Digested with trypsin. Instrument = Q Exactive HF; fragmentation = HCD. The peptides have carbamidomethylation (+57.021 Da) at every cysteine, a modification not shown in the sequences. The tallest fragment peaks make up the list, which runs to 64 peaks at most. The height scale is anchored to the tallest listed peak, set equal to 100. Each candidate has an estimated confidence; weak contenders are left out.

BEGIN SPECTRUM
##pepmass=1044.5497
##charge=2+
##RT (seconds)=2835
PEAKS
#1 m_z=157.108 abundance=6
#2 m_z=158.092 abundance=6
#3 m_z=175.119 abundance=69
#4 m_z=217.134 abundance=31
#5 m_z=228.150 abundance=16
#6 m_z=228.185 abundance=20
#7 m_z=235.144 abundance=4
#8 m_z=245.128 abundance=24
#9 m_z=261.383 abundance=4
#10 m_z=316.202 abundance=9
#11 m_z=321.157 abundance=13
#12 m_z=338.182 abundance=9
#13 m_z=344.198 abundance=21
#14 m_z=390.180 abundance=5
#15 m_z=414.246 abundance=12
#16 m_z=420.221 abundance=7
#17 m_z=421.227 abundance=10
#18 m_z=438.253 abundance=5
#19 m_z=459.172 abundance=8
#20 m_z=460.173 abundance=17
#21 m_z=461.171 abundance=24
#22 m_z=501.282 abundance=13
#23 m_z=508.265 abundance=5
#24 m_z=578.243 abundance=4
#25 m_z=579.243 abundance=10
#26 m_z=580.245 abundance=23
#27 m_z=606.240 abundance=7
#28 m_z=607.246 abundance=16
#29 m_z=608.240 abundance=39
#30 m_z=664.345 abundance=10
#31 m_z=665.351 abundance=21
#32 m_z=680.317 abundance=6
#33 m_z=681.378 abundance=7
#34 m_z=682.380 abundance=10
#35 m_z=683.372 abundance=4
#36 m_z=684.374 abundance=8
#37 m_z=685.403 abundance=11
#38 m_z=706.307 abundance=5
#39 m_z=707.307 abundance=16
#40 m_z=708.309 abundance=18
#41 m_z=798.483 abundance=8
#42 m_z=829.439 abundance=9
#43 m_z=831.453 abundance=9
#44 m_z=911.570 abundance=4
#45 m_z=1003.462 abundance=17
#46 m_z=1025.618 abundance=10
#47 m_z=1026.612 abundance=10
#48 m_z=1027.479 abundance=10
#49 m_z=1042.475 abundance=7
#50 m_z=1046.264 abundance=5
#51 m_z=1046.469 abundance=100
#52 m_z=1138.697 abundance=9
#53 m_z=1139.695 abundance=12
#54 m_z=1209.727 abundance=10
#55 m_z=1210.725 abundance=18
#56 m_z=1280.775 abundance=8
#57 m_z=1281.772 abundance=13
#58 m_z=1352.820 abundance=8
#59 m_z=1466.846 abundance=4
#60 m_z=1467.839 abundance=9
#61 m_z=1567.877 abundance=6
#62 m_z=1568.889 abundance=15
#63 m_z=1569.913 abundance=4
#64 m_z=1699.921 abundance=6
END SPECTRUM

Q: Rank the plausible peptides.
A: GFGGAMTDAAALNILALSPAAR (very strong, 99%)

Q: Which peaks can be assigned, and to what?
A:
y1-H2O: 157.11
y1-NH3: 158.09
y1: 175.12
b5: 390.18
y4: 414.25
y5: 501.28
y7: 685.40
y8: 798.48
y9: 911.57
y10: 1025.62
y11: 1138.70
y11 isotope: 1139.70
y12: 1209.73
y13: 1280.78
y13 isotope: 1281.77
y15: 1466.85
y16: 1567.88

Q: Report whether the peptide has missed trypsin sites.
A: No missed cleavages.

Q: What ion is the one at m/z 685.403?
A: The signal at m/z 685.403 is annotated y7: the last 7 residues (ALSPAAR), charge 1+.

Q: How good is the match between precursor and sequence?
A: Error +0.7 ppm vs. calculated m/z 1044.5490.